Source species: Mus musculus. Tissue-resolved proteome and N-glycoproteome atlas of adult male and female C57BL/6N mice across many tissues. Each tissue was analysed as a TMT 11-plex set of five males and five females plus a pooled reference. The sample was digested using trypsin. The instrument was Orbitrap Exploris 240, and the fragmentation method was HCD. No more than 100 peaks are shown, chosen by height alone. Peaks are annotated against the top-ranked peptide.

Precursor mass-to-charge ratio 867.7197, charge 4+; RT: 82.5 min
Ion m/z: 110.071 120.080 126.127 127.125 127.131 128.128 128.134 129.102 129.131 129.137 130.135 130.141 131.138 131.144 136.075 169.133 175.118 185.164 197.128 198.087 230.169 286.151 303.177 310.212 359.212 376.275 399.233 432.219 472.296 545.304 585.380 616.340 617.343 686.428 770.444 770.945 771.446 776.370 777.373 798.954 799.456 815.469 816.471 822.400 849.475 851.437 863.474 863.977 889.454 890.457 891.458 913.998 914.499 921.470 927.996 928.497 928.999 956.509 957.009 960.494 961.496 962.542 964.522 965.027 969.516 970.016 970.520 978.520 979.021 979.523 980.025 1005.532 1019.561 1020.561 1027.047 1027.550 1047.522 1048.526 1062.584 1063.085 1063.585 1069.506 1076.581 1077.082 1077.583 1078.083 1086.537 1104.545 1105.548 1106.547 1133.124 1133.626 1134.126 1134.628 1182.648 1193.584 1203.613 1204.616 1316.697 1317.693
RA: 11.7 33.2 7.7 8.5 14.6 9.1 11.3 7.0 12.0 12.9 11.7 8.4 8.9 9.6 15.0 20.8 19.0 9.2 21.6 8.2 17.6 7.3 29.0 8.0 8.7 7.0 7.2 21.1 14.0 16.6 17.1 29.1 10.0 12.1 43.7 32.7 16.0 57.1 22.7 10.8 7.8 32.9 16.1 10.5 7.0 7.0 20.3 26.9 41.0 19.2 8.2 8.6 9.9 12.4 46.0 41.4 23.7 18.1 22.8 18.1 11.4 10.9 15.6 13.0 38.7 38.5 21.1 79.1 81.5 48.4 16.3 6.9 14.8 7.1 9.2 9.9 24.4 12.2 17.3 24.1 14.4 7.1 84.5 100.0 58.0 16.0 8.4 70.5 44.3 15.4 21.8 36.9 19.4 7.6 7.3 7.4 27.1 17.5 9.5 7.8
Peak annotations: y1+ +R 175.118, y2+ +Q 303.177, y3+ +E 432.219, y4+ +L 545.304, y5+ +A 616.340, y6+ +C(cam) 776.370, y7+ +L 889.454, y8+ +A 960.494, y9+ +S 1047.522, y10+ +G 1104.545, y11+ +V 1203.613, y12+ +I 1316.697, b1+ +(tmt)-E 359.212, b2+ +L 472.296, b3+ +L 585.380, b4+ +T 686.428, b5+ +E 815.469, b6+ +F 962.542, b7+ +G 1019.561, b9++ +YK(tmt) 770.444, b10++ +G 798.954, b11++ +E 863.474, b12++ +E 927.996, b13++ +T 978.520, b14++ +P 1027.047, b15++ +V 1076.581, b16++ +I 1133.124, b17++ +V 1182.648, y2-NH3+ 286.151, y10-H2O+ 1086.537, b13-H2O++ 969.516, int(PV-CO) 169.133, int(PV) 197.128, int(PVI) 310.212, immonium F 120.080, immonium Y 136.075, cleaved tag 230.169, reporter ion 126.127, reporter ion 127.125, reporter ion 127.131, reporter ion 128.128, reporter ion 128.134, reporter ion 129.131, reporter ion 129.137, reporter ion 130.135, reporter ion 130.141, reporter ion 131.138, reporter ion 131.144, y5+ M+1 617.343, b9++ M+1 770.945, b9++ M+2 771.446, y6+ M+1 777.373, b10++ M+1 799.456, b5+ M+1 816.471, b11++ M+1 863.977, y7+ M+1 890.457, y7+ M+2 891.458, b12++ M+1 928.497, b12++ M+2 928.999, y8+ M+1 961.496, b13-H2O++ M+1 970.016, b13-H2O++ M+2 970.520, b13++ M+1 979.021, b13++ M+2 979.523, b13++ M+3 980.025, b7+ M+1 1020.561, b14++ M+1 1027.550, y9+ M+1 1048.526, b15++ M+1 1077.082, b15++ M+2 1077.583, b15++ M+3 1078.083, y10+ M+1 1105.548, y10+ M+2 1106.547, b16++ M+1 1133.626, b16++ M+2 1134.126, b16++ M+3 1134.628, y11+ M+1 1204.616, y12+ M+1 1317.693
Ranked matches:
1. (tmt)-ELLTEFGYK(tmt)GEETPVIVGSALC(cam)ALEQR [near certain]
Molecular formula: C149[13C]8H253N35[15N]2O48S; Monoisotopic mass: 3466.8424 Da; Matched intensity: 88%; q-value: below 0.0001; Species: Mus musculus; Precursor neutral mass: 3466.850 Da; Order not fixed by the main ion series: Y8-K9
Probably co-isolated: (tmt)-LC(cam)DFGVSGQLIDSMANSFVGTR, charge 3, m/z 868.43; its peaks: b5+ 822.400, y8+ 851.437, b6+ 921.470, y10+ 1069.506, b9+ 1193.584